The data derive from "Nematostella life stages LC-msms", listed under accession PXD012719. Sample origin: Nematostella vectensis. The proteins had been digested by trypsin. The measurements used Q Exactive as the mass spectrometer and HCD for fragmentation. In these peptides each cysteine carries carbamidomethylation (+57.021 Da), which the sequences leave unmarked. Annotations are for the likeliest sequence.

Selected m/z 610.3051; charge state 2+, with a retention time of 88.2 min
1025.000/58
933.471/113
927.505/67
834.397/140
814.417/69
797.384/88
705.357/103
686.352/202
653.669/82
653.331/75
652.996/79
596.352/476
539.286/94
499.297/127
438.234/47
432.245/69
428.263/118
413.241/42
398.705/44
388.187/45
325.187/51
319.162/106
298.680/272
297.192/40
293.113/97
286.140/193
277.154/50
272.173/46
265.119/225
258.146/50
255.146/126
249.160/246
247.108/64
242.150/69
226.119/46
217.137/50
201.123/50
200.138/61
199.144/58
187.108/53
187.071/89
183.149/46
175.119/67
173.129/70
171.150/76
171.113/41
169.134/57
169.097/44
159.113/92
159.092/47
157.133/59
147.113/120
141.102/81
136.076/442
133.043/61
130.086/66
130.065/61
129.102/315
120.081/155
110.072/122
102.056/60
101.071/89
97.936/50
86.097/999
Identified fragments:
147.113 → y1 +K
438.234 → y4 +GSF
539.286 → y5 +T
686.352 → y6 +F
814.417 → y7 +Q
927.505 → y8 +L
293.113 → b2 +EY
129.102 → y1-18
130.086 → y1-17
277.154 → y2-17
797.384 → y7-17
398.705 → y7-18(2+)
388.187 → b3-18
102.056 → a1
265.119 → a2
86.097 → L/I immonium
101.071 → Q immonium
120.081 → F immonium
136.076 → Y immonium
Candidate peptides:
  EYLQFTGSFK, 99%
Mods: none
Molecular formula: C58H82N12O17
Monoisotopic mass: 1218.5921 Da
Explained intensity: 44%
Taxon: Nematostella vectensis
Precursor neutral mass: 1218.596 Da
Order not shown by the fragments: E1-Y2, G7-F9